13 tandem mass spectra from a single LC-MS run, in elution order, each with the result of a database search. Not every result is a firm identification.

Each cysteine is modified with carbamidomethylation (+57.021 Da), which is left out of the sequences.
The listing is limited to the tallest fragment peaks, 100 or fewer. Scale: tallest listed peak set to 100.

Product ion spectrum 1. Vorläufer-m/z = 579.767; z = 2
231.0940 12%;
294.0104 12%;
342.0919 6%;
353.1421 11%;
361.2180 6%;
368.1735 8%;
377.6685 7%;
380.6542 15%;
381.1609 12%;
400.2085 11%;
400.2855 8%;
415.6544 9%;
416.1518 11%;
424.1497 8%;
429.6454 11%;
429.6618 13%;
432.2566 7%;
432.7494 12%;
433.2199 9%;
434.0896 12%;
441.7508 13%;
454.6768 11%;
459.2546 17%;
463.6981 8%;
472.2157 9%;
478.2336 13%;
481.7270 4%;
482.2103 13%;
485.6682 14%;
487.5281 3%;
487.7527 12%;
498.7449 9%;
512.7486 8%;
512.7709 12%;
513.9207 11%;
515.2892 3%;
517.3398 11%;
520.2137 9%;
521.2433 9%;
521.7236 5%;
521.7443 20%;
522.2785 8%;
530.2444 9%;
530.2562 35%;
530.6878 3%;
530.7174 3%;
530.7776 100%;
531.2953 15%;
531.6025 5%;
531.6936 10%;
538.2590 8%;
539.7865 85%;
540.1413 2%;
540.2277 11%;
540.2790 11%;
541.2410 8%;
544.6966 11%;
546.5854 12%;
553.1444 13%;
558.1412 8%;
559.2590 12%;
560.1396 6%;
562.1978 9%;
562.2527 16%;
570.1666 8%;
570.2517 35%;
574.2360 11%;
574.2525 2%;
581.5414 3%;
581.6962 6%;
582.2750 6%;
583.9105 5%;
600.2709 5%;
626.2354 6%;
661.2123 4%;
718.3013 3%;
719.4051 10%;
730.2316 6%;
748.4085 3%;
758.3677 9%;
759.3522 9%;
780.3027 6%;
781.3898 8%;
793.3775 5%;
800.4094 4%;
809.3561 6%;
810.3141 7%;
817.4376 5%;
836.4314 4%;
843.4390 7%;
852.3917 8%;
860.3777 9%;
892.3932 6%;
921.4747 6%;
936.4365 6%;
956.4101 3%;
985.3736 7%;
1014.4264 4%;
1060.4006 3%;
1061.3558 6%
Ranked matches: {"SRS(+79.97)TNTAVSR": "tentative, 40%", "S(+79.97)RSTNTAVSR": "doubtful, 30%", "SRST(+79.97)NTAVSR": "doubtful, 10%", "SRSTNT(+79.97)AVSR": "doubtful, 5%"}
Ion assignments, assuming the first:
y3: 361.2180
b8-98^2: 400.2085
y4: 432.2566
y5-18: 515.2892
parent-98^2: 530.7776
b5: 626.2354
y7: 748.4085
b7-18: 780.3027

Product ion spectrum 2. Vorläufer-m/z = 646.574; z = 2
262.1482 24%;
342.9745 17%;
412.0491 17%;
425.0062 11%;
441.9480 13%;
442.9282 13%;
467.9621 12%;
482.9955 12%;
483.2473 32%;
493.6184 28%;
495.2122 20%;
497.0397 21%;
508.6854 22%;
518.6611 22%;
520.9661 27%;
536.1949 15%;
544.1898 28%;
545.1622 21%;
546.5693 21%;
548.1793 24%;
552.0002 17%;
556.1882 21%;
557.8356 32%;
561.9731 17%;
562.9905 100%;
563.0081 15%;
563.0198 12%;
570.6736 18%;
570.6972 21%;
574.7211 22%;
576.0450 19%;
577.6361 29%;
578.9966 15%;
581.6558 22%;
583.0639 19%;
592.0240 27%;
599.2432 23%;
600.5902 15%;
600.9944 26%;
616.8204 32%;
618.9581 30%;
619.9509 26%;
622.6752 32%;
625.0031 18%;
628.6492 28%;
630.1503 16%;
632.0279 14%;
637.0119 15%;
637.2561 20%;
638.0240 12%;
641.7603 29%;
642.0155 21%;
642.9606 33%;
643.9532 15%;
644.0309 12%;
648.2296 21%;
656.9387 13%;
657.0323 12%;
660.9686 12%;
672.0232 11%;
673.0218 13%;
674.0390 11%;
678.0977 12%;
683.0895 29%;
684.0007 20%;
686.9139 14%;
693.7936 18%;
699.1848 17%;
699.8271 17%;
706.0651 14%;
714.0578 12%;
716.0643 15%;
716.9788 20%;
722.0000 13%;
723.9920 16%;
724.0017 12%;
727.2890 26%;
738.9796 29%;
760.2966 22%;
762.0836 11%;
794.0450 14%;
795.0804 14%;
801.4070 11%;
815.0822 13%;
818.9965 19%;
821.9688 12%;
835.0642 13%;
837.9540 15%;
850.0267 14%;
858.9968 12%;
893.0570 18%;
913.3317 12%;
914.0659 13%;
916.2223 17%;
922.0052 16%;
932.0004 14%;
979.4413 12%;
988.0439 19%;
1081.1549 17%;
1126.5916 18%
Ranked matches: none found

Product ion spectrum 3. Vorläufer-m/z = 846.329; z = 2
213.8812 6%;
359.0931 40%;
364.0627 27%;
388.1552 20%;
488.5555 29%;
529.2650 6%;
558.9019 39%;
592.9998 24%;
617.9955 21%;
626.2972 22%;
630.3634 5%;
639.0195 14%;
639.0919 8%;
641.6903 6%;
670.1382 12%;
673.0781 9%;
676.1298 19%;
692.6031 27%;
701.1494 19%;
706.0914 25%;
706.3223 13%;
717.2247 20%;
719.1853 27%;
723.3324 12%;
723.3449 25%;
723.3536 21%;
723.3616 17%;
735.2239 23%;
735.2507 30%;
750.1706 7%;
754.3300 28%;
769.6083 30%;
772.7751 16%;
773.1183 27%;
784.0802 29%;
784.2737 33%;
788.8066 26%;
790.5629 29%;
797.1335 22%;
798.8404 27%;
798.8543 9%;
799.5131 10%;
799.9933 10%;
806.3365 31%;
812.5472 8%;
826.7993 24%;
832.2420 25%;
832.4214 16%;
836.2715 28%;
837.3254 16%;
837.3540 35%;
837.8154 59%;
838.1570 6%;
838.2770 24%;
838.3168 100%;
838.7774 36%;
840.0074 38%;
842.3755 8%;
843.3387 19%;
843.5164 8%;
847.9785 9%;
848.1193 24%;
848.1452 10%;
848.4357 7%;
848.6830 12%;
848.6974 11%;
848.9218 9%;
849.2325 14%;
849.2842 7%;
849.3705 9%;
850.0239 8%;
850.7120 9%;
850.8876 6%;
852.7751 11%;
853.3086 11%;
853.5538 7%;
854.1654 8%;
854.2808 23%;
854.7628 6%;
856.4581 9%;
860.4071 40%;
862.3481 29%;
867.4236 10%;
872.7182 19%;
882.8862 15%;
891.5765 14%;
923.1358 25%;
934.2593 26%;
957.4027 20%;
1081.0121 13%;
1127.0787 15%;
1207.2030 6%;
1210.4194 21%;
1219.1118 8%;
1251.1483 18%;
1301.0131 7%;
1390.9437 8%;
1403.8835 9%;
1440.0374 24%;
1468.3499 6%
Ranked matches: {"DRDY(+79.97)SDHPSGGSYR": "fairly confident, 90%"}
Ion assignments:
y6: 626.2972
y7-17: 706.3223
b5: 717.2247
y7: 723.3449
y13^2: 788.8066
b6: 832.2420
parent-18^2: 837.3254
parent-17^2: 837.8154
parent-17^2 M+1: 838.3168
y8-18: 842.3755
y8: 860.4071
y9-18: 957.4027
b10: 1210.4194

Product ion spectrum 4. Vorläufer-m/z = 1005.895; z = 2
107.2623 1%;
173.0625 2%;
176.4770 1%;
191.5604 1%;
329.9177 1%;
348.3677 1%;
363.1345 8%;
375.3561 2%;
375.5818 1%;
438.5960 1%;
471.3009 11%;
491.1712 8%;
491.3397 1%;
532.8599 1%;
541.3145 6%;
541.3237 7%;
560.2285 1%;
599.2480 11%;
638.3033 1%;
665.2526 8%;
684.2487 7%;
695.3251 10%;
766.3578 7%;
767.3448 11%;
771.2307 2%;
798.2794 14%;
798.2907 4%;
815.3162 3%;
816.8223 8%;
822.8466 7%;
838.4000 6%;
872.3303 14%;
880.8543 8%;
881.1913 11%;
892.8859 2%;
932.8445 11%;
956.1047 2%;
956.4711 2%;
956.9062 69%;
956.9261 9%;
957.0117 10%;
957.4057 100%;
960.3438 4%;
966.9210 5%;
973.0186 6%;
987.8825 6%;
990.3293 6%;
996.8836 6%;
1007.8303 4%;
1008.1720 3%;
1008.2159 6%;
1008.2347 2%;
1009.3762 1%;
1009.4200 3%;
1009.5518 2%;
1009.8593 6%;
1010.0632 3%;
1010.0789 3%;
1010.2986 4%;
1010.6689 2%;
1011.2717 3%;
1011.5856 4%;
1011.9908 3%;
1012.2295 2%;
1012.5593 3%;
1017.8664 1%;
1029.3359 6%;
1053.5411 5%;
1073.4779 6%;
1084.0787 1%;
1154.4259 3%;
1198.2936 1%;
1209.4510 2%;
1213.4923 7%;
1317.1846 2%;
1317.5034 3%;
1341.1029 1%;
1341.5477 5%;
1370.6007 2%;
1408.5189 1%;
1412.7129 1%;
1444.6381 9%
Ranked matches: {"SYESSEDCSEAAGS(+79.97)PARK": "fairly confident, 90%"}
Ion assignments:
y4: 471.3009
y5: 638.3033
b6-18: 665.2526
y6: 695.3251
y7: 766.3578
y15-98^2: 767.3448
b7: 798.2794
y16-17^2: 872.3303
y16^2: 880.8543
b17^2: 932.8445
parent-98^2: 956.9062
parent-98^2 M+1: 957.4057
parent-18^2: 996.8836
y11: 1213.4923

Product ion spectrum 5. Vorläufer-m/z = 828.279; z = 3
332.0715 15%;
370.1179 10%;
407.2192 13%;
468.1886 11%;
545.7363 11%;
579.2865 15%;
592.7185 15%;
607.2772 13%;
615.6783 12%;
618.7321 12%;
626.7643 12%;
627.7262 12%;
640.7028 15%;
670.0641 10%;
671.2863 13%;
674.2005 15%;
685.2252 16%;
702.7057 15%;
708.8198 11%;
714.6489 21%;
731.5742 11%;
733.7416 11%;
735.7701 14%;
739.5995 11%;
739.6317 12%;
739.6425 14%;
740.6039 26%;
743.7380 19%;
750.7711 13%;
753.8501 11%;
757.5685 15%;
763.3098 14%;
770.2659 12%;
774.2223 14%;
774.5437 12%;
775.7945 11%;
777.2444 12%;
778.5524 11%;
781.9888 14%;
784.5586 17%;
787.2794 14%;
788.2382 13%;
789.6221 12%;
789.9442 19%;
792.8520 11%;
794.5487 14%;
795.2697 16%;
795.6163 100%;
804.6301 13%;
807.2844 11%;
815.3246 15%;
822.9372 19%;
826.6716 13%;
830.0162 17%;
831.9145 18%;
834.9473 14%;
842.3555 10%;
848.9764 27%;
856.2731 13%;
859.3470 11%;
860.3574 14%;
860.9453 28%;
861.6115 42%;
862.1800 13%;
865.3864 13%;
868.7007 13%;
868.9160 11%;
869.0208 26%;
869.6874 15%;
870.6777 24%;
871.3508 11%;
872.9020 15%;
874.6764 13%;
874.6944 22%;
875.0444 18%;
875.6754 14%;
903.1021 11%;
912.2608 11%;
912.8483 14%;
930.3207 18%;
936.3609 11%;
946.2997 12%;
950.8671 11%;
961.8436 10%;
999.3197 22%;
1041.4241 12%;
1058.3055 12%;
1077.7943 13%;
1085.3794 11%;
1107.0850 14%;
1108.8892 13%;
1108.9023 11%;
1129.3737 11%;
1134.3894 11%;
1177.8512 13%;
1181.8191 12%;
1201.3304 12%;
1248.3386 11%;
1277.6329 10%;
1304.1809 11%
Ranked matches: none found

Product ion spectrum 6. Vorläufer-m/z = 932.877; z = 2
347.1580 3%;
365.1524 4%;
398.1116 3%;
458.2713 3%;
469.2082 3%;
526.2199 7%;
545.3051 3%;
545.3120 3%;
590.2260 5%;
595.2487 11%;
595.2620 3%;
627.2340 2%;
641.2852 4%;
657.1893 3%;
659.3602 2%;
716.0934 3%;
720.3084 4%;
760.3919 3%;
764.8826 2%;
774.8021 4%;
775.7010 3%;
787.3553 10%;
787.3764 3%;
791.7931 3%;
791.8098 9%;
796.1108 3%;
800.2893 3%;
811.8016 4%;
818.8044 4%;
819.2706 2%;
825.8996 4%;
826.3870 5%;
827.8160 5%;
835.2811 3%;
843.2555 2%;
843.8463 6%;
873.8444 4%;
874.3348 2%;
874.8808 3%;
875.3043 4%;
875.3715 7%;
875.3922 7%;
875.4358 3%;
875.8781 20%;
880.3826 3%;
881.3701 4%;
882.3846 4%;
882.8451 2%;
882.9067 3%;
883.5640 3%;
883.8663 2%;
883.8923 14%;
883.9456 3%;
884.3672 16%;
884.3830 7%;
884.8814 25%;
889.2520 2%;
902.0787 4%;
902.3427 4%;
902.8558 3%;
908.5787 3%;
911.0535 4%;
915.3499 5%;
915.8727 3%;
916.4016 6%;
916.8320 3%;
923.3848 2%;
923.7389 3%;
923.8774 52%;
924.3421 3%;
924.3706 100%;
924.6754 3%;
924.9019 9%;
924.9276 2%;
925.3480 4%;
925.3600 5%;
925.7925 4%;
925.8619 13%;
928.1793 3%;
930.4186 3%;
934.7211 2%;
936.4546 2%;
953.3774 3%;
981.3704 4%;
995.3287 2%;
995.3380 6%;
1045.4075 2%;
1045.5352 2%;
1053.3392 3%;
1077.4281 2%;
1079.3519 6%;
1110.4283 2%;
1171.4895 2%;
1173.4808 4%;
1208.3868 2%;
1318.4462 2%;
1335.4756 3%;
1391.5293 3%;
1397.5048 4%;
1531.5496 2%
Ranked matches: {"QIS(+79.97)EDS(+79.97)ERTGGSPSVR": "tentative, 45%"}
Ion assignments:
y4: 458.2713
y5: 545.3051
y8: 760.3919
parent-98^2: 883.8923
parent-18^2: 923.8774
parent-17^2: 924.3706
y10: 1045.5352

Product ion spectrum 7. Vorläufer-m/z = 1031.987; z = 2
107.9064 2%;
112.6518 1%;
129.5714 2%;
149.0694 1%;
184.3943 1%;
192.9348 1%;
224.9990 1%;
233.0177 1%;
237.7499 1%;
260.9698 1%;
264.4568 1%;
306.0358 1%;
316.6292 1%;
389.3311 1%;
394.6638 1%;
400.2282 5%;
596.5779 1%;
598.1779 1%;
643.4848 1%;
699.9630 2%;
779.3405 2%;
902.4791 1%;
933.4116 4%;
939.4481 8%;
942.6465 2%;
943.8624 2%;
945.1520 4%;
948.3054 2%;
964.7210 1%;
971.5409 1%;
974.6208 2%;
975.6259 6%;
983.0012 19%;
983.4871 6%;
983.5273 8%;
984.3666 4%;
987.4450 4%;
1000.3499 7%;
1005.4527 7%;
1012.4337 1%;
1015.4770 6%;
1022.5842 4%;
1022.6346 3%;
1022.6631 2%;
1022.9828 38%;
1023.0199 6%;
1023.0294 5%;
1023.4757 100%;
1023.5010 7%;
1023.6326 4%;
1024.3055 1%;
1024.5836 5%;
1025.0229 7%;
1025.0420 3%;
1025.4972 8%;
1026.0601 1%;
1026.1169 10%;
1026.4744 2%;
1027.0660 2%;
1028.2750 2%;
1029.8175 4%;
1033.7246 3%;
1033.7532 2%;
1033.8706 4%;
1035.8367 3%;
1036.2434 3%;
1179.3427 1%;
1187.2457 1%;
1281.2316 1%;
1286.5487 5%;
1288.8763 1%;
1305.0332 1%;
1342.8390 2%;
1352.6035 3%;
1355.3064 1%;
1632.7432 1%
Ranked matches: no peptide assigned

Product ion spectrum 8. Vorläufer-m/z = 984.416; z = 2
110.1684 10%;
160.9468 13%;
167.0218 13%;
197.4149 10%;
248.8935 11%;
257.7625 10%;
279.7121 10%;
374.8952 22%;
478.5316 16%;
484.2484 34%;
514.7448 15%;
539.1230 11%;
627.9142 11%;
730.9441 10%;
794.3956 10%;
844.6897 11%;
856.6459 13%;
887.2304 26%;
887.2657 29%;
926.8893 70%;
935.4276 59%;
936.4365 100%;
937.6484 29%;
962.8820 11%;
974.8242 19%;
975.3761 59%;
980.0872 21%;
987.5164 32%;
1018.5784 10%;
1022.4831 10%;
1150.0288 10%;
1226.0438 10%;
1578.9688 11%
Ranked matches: no peptide assigned

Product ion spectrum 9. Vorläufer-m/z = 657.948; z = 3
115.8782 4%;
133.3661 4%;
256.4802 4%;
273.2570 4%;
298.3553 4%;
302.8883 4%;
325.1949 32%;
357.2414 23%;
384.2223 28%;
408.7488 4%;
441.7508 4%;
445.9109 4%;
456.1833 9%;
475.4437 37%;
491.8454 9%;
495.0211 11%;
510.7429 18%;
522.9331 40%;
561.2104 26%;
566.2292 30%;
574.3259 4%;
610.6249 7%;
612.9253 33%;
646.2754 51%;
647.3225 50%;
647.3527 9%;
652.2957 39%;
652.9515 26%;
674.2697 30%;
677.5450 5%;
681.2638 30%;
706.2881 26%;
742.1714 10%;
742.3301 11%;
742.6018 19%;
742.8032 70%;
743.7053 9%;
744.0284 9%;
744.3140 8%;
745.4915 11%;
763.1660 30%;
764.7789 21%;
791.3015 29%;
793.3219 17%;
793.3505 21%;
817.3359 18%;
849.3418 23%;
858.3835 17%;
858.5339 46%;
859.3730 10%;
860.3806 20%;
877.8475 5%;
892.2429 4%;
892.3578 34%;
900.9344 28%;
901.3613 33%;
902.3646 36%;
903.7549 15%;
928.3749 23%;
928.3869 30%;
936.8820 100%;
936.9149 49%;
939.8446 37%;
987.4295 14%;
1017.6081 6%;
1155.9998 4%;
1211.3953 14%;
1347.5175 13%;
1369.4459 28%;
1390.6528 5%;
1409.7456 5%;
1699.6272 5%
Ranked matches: {"VASETHSEGSEY(+79.97)EELPK": "fairly confident, 90%"}
Ion assignments:
y9^2: 566.2292
y11^2: 674.2697
y12^2: 742.8032
y13^2: 793.3219
y14-17^2: 849.3418
y15-18^2: 892.3578
y15^2: 901.3613
y16-17^2: 928.3749
y16^2: 936.8820
y11: 1347.5175

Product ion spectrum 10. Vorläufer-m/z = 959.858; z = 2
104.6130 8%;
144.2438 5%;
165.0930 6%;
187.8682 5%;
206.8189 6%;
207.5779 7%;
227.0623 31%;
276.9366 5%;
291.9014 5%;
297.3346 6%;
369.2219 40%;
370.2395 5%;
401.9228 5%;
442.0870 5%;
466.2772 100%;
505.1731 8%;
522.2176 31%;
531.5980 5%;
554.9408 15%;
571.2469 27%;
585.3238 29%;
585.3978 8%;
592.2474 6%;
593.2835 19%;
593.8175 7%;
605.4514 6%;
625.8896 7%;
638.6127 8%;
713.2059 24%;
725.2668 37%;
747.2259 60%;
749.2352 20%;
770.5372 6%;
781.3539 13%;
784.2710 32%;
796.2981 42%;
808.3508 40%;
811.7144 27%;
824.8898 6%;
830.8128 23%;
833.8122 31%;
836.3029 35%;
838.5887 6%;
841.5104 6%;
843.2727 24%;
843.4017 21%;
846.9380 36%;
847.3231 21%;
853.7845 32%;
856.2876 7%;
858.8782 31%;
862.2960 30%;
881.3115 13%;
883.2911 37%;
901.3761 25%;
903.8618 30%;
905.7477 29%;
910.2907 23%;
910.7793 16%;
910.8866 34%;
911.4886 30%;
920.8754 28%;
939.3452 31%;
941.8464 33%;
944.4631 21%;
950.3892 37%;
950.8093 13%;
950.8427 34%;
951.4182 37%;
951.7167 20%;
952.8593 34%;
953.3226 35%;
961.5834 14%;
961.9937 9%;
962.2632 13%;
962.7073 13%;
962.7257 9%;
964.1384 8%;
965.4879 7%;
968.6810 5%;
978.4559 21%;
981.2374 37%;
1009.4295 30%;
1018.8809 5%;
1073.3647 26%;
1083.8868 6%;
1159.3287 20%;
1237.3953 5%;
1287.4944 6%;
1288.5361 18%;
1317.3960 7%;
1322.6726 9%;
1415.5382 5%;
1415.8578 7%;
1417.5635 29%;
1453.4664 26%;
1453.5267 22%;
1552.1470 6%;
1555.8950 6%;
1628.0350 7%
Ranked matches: {"STAY(+79.97)EDYYY(+79.97)HPPPR": "doubtful, 25%", "STAY(+79.97)EDYY(+79.97)YHPPPR": "doubtful, 20%", "S(+79.97)TAYEDYYY(+79.97)HPPPR": "doubtful, 20%", "S(+79.97)TAYEDYY(+79.97)YHPPPR": "doubtful, 20%"}
Ion assignments, assuming the first:
y3: 369.2219
y4: 466.2772
b6: 747.2259
b7: 910.2907
parent-98^2: 910.8866
parent-18^2: 950.8427
y7: 1009.4295
b8: 1073.3647
y9: 1287.4944
b10: 1453.4664

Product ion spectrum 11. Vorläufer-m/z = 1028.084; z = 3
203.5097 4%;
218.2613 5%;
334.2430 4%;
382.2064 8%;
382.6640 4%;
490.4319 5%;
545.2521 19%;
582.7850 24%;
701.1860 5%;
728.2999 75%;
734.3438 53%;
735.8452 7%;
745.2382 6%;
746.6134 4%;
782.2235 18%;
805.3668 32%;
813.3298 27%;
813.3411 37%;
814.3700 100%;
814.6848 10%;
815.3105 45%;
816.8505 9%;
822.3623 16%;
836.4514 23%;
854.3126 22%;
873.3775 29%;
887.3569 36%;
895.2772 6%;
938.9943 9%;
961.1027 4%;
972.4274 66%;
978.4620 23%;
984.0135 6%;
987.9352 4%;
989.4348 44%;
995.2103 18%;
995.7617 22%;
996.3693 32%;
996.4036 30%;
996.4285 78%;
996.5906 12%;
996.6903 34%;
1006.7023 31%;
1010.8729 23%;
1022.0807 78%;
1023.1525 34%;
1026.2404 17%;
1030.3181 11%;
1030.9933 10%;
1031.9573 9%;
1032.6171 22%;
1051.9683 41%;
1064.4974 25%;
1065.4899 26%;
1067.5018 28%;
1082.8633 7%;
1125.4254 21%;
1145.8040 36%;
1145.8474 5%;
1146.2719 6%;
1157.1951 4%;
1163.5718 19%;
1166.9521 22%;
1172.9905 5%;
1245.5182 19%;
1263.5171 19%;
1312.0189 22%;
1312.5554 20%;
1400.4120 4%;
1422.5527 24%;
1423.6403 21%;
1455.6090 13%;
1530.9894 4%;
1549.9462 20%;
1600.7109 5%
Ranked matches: {"EDKS(+79.97)PSEESAPTTS(+79.97)PESVSGSVPSSGSSGR": "doubtful, 20%", "EDKS(+79.97)PSEESAPTTSPES(+79.97)VSGSVPSSGSSGR": "doubtful, 10%", "EDKS(+79.97)PSEES(+79.97)APTTSPESVSGSVPSSGSSGR": "doubtful, 10%"}
Ion assignments, assuming the first:
y8: 734.3438
y17-18^2: 813.3411
y17^2: 822.3623
parent-18^3: 1022.0807
y12: 1064.4974
b21^2: 1125.4254
y13: 1163.5718
y26-17^2: 1263.5171
b13-17: 1422.5527

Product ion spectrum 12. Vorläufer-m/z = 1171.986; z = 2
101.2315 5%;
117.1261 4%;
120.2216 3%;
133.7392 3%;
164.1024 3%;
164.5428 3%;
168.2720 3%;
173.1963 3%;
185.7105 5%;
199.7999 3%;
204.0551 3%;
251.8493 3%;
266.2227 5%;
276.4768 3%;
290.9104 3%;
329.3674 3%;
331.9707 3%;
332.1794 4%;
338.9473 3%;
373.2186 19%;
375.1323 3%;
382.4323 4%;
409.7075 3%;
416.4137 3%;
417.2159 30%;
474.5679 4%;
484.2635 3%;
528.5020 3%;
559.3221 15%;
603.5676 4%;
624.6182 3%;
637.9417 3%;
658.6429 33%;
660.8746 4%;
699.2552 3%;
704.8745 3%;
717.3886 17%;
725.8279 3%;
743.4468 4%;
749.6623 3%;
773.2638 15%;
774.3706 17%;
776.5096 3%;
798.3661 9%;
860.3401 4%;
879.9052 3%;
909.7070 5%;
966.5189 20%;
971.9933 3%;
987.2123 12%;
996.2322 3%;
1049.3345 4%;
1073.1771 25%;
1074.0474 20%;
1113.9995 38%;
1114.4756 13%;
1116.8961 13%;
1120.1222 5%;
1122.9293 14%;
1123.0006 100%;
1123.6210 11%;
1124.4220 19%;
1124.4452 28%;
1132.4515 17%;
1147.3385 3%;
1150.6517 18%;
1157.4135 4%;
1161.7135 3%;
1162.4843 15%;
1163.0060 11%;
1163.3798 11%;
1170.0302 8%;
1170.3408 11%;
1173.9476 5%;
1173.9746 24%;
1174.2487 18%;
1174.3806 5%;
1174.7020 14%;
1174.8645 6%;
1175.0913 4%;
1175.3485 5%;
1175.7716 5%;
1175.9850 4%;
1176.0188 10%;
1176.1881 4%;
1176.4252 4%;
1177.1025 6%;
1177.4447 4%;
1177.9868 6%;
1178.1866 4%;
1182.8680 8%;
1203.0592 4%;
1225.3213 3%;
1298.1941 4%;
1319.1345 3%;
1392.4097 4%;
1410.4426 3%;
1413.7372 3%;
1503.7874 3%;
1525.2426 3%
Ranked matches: {"RTSS(+79.97)TCSNESLS(+79.97)VGGTSVTPR": "doubtful, 10%", "RTSS(+79.97)TCSNES(+79.97)LSVGGTSVTPR": "doubtful, 10%", "RTS(+79.97)STCSNESLS(+79.97)VGGTSVTPR": "doubtful, 5%", "RTS(+79.97)STCSNES(+79.97)LSVGGTSVTPR": "doubtful, 5%"}
Ion assignments, assuming the first:
y3: 373.2186
y5: 559.3221
y7: 717.3886
b6: 773.2638
parent-98^2: 1123.0006

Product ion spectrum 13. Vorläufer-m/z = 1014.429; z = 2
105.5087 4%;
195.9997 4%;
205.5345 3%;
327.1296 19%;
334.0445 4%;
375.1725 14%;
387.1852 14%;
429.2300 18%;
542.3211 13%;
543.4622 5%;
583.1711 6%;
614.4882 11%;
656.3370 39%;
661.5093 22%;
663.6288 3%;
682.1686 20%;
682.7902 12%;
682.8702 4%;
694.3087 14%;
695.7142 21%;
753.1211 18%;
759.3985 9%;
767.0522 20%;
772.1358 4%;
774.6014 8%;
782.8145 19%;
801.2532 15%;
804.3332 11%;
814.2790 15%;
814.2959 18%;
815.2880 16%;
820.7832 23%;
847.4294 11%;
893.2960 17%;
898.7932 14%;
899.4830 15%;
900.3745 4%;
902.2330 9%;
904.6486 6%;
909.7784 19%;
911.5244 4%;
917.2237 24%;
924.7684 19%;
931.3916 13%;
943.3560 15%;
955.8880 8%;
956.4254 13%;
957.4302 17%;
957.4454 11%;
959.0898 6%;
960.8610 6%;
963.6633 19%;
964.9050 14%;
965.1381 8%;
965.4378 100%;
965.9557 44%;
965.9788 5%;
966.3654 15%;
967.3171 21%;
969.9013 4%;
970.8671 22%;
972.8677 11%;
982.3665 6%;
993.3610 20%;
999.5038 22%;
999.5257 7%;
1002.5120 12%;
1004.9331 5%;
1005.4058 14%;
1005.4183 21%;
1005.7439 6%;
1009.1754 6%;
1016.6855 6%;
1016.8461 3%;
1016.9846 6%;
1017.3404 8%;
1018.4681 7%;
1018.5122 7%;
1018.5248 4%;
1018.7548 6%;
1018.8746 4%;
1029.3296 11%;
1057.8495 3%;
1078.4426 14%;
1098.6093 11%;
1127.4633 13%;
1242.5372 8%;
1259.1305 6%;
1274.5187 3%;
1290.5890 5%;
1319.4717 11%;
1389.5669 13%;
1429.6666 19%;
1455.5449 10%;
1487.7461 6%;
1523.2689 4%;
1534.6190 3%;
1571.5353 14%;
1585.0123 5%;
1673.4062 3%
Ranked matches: no peptide assigned

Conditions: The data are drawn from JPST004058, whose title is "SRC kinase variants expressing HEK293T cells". The sample comes from Homo sapiens. The sample: strain: HEK293T; material: cell lysate; extract: TiO2 phosphopeptide enrichment. The sample was digested using trypsin.